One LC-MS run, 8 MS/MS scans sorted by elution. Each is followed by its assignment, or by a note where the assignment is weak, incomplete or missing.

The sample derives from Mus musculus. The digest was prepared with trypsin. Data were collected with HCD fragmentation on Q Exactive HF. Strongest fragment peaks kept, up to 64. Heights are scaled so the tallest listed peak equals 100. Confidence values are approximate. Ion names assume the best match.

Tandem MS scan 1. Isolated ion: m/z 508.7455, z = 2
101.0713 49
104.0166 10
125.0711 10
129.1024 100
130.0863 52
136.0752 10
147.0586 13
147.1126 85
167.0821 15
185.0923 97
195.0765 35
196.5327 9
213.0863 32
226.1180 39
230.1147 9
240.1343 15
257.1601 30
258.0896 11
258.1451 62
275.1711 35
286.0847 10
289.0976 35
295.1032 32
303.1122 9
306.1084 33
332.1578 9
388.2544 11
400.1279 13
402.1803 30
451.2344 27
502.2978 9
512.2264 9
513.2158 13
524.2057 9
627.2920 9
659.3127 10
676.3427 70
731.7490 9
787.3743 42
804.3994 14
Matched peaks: 147.11 = y1; 275.17 = y2; 388.25 = y3; 502.30 = y4; 676.34 = y5; 804.40 = y6; 451.23 = y7(2+); 213.09 = b2; 129.10 = y1-H2O; 130.09 = y1-NH3; 257.16 = y2-H2O; 258.15 = y2-NH3; 659.31 = y5-NH3; 787.37 = y6-NH3; 195.08 = b2-H2O; 185.09 = a2; 226.12 = int(PQ); 289.10 = int(C(+71.04)N); 303.11 = int(QC(+71.04)); 402.18 = int(C(+71.04)NL); 627.29 = int(PQC(+71.04)NL); 101.07 = imm Q
Assignment: DPQC(+71.04)NLQK
Assignment confidence: 0.90
Formula: C41H69N13O15S | Theoretical neutral mass: 1015.4757 Da | From protein: NACHT, LRR and PYD domains-containing protein 3 (Nlrp3, Q8R4B8) | Measured neutral mass: 1015.476 Da

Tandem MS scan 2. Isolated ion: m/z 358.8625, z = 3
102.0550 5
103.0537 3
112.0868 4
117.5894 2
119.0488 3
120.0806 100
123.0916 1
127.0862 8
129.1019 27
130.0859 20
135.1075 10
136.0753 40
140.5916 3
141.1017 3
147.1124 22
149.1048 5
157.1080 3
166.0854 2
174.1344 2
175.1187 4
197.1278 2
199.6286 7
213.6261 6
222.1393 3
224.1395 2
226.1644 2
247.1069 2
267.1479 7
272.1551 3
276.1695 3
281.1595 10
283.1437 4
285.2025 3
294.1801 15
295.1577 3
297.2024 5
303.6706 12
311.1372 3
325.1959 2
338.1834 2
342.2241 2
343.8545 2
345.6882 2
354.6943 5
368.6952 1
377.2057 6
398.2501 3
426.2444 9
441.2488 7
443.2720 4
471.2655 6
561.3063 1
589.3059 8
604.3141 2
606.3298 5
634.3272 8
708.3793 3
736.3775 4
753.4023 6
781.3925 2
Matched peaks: 147.11 = y1; 294.18 = y2; 441.25 = y3; 604.31 = y4; 342.22 = b2; 471.27 = b3; 634.33 = b4; 781.39 = b5; 129.10 = y1-H2O; 130.09 = y1-NH3; 276.17 = y2-H2O; 325.20 = b2-NH3; 443.27 = a3; 606.33 = a4; 753.40 = a5; 283.14 = int(YF-CO); 311.14 = int(YF); 102.06 = imm E; 112.09 = imm R-NH3; 120.08 = imm F; 136.08 = imm Y
Assignment: RK(+57.02)EYFFK
Assignment confidence: 0.70
Alternatives: something unlisted [0.30]
Measured neutral mass: 1073.566 Da

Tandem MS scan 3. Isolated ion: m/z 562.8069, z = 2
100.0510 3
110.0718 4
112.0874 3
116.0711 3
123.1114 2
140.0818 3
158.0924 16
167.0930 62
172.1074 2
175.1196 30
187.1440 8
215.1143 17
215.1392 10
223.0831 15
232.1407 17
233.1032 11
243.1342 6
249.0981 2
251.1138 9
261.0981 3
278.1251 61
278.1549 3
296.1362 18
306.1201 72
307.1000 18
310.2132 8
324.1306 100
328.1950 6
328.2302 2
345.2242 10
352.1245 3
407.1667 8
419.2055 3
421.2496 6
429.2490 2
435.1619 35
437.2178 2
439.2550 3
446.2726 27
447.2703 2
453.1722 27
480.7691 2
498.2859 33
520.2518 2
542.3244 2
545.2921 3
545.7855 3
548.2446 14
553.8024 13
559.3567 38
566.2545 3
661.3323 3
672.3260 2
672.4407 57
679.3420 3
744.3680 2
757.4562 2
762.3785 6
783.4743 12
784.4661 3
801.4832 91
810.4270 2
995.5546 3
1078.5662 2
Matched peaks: 175.12 = y1; 232.14 = y2; 345.22 = y3; 446.27 = y4; 559.36 = y5; 672.44 = y6; 801.48 = y7; 498.29 = y8(2+); 324.13 = b2; 453.17 = b3; 566.25 = b4; 679.34 = b5; 158.09 = y1-NH3; 215.11 = y2-NH3; 328.20 = y3-NH3; 429.25 = y4-NH3; 542.32 = y5-NH3; 783.47 = y7-H2O; 306.12 = b2-H2O; 435.16 = b3-H2O; 548.24 = b4-H2O; 661.33 = b5-H2O; 762.38 = b6-H2O; 296.14 = a2; 553.80 = parent-H2O(2+); 187.14 = int(LT-CO); 215.14 = int(LT); 243.13 = int(EL); 419.21 = int(H(+57.02)EL-H2O); 437.22 = int(H(+57.02)EL); 110.07 = imm H; 112.09 = imm R-NH3
Assignment: EH(+57.02)ELLTIGR
Assignment confidence: 0.75
Alternatives: something unlisted [0.25]
Measured neutral mass: 1123.599 Da

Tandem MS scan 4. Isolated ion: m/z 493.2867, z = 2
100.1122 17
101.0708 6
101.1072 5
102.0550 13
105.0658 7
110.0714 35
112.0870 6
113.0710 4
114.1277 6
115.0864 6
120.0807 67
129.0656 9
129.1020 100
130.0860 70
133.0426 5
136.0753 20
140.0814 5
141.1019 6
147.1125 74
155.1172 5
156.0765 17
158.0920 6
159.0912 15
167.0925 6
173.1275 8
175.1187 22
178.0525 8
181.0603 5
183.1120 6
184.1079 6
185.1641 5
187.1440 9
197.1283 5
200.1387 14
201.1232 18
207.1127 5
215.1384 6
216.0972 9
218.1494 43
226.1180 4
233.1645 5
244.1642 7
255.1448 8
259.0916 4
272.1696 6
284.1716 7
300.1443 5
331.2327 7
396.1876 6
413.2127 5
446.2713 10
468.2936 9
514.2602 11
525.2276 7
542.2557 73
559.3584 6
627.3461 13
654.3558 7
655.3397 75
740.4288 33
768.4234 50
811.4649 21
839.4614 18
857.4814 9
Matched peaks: 147.11 = y1; 218.15 = y2; 331.23 = y3; 284.17 = b2; 413.21 = b3; 542.26 = b4; 655.34 = b5; 768.42 = b6; 839.46 = b7; 129.10 = y1-H2O; 130.09 = y1-NH3; 200.14 = y2-H2O; 201.12 = y2-NH3; 396.19 = b3-NH3; 525.23 = b4-NH3; 514.26 = a4; 627.35 = a5; 740.43 = a6; 811.46 = a7; 259.09 = int(EE); 101.11 = imm K; 102.06 = imm E; 112.09 = imm R-NH3
Assignment: (+27.99)-VREEILAK
Assignment confidence: 0.90
Formula: C43H76N12O14 | Theoretical neutral mass: 984.5604 Da | From protein: 5'-3' exoribonuclease 2 (Xrn2, Q9DBR1) | Measured neutral mass: 984.559 Da

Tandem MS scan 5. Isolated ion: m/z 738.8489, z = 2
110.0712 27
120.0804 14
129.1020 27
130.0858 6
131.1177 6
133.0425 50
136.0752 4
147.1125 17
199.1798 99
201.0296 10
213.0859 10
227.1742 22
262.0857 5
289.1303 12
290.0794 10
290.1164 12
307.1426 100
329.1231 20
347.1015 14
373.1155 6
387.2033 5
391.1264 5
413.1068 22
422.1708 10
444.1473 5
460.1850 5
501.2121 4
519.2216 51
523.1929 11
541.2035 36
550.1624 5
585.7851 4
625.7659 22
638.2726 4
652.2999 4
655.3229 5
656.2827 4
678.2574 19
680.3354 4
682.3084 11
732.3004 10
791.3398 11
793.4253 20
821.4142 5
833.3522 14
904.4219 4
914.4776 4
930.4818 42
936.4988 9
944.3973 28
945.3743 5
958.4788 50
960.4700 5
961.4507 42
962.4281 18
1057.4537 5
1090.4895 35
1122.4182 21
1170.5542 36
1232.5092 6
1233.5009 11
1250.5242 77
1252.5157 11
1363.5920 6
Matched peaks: 147.11 = y1; 307.14 = y2; 444.15 = y3; 541.20 = y4; 678.26 = y5; 791.34 = y6; 904.42 = y7; 961.45 = y8; 1090.49 = y9; 1250.52 = y10; 625.77 = y10(2+); 1363.59 = y11; 682.31 = y11(2+); 227.17 = b2; 387.20 = b3; 936.50 = b8; 1170.55 = b10; 585.79 = b10(2+); 129.10 = y1-H2O; 130.09 = y1-NH3; 289.13 = y2-H2O; 290.12 = y2-NH3; 523.19 = y4-H2O; 1232.51 = y10-H2O; 1233.50 = y10-NH3; 199.18 = a2; 262.09 = int(C(+57.02)E-CO); 290.08 = int(C(+57.02)E); 347.10 = int(C(+57.02)EG); 460.19 = int(LC(+57.02)EG); 110.07 = imm H; 133.04 = imm C(cam)
Assignment: LLC(+57.02)EGLLHPDC(+57.02)K and a sodium ion in place of a proton (+21.982 Da), position not fixed by the fragments
Assignment confidence: 0.90
From protein: NACHT, LRR and PYD domains-containing protein 3 (Nlrp3, Q8R4B8) | Measured neutral mass: 1475.683 Da

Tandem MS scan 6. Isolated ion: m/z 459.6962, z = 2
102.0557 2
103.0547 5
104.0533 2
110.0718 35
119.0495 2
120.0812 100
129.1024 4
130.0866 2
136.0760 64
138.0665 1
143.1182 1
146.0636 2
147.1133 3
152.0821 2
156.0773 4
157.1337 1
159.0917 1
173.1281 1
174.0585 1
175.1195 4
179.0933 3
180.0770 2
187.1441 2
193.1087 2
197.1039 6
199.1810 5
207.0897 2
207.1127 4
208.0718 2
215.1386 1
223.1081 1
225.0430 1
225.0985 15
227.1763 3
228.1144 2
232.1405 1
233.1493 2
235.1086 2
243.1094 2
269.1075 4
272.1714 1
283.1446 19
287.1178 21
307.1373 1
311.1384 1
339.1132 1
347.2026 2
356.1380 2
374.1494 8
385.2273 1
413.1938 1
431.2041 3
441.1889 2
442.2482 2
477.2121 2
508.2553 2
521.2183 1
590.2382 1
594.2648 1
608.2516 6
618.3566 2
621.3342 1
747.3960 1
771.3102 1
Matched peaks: 287.12 = y2; 374.15 = y3; 521.22 = y4; 608.25 = y5; 771.31 = y6; 311.14 = b2; 269.11 = y2-H2O; 356.14 = y3-H2O; 590.24 = y5-H2O; 283.14 = a2; 197.10 = int(SH-CO); 207.09 = int(SH-H2O); 207.11 = int(SF-CO); 225.10 = int(SH); 235.11 = int(SF); 104.05 = imm M; 110.07 = imm H; 120.08 = imm F; 136.08 = imm Y
Assignment: FYSFSHM
Assignment confidence: 0.80
Alternatives: something unlisted [0.20]
Measured neutral mass: 917.378 Da

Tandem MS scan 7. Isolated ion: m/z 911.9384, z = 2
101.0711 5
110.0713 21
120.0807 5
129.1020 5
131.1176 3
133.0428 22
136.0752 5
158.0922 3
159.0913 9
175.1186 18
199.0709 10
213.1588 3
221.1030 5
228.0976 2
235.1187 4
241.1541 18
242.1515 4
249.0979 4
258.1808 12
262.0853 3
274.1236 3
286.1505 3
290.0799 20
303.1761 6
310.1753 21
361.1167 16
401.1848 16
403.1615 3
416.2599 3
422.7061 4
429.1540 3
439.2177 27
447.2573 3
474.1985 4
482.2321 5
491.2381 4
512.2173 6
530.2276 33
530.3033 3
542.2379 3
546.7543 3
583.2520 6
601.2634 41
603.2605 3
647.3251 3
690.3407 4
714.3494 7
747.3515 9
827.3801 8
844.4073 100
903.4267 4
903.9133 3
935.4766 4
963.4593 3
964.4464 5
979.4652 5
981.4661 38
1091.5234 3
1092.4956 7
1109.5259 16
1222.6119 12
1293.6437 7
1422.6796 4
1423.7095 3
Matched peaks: 175.12 = y1; 303.18 = y2; 416.26 = y3; 530.30 = y4; 690.34 = y5; 747.35 = y6; 844.41 = y7; 422.71 = y7(2+); 981.47 = y8; 491.24 = y8(2+); 1109.53 = y9; 1222.61 = y10; 1293.64 = y11; 647.33 = y11(2+); 1422.68 = y12; 241.15 = b2; 401.18 = b3; 530.23 = b4; 601.26 = b5; 714.35 = b6; 979.47 = b8; 158.09 = y1-NH3; 286.15 = y2-NH3; 827.38 = y7-NH3; 964.45 = y8-NH3; 1092.50 = y9-NH3; 546.75 = y9-NH3(2+); 512.22 = b4-H2O; 583.25 = b5-H2O; 213.16 = a2; 903.43 = parent-NH3(2+); 235.12 = int(HP); 242.15 = int(LQ); 262.09 = int(C(+57.02)E-CO); 274.12 = int(LC(+57.02)); 290.08 = int(C(+57.02)E); 361.12 = int(C(+57.02)EA); 403.16 = int(LC(+57.02)E); 429.15 = int(PGC(+57.02)N); 474.20 = int(LC(+57.02)EA); 542.24 = int(PGC(+57.02)NI); 101.07 = imm Q; 110.07 = imm H; 133.04 = imm C(cam)
Assignment: (+27.99)-VLC(+57.02)EALQHPGC(+57.02)NIQR
Assignment confidence: 0.90
Formula: C75H123N25O24S2 | Theoretical neutral mass: 1821.8614 Da | From protein: NACHT, LRR and PYD domains-containing protein 3 (Nlrp3, Q8R4B8) | Measured neutral mass: 1821.862 Da

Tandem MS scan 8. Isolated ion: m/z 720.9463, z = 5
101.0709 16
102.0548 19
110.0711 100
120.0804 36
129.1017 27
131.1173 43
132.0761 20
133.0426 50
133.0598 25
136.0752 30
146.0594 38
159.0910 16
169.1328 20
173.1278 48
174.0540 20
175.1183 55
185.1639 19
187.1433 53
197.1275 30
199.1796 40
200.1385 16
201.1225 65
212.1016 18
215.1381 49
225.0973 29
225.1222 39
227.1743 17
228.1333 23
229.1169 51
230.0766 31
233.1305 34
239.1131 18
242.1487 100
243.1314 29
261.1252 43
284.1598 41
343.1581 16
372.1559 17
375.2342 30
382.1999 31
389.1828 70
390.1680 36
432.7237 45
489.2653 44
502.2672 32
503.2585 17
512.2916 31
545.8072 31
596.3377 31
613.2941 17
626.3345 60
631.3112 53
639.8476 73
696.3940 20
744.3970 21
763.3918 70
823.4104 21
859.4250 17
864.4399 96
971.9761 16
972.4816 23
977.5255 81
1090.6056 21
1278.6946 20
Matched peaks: 175.12 = y1; 375.23 = y3; 512.29 = y4; 626.33 = y5; 763.39 = y6; 382.20 = y6(2+); 864.44 = y7; 432.72 = y7(2+); 977.53 = y8; 489.27 = y8(2+); 1090.61 = y9; 545.81 = y9(2+); 1278.69 = y11; 639.85 = y11(2+); 696.39 = y12(2+); 971.98 = y16(2+); 823.41 = y21(3+); 242.15 = b2; 389.18 = b3; 502.27 = b4; 631.31 = b5; 744.40 = b6; 859.43 = b7; 225.12 = b2-NH3; 372.16 = b3-NH3; 613.29 = b5-H2O; 173.13 = int(SL-CO); 187.14 = int(LT-CO); 197.13 = int(LT-H2O); 199.18 = int(IL-CO); 200.14 = int(NL-CO); 201.12 = int(SL); 215.14 = int(LT); 225.10 = int(SH); 227.17 = int(IL); 228.13 = int(NL); 229.12 = int(LD); 230.08 = int(DN); 233.13 = int(M(+15.99)L-CO); 239.11 = int(TH); 243.13 = int(LE); 261.13 = int(M(+15.99)L); 343.16 = int(LDN); 390.17 = int(M(+15.99)LE); 101.07 = imm Q; 102.05 = imm E; 110.07 = imm H; 133.04 = imm C(cam); 159.09 = imm W; 972.48 = y16(2+) iso1
Assignment: LQM(+15.99)LELDNC(+57.02)SLTSHSC(+57.02)W(+3.99)NLSTILTHNHSLR
Assignment confidence: 0.85
Alternatives: something unlisted [0.15]
Formula: C150H242N46O51S3 | Theoretical neutral mass: 3599.6919 Da | From protein: NACHT, LRR and PYD domains-containing protein 3 (Nlrp3, Q8R4B8) | Measured neutral mass: 3599.695 Da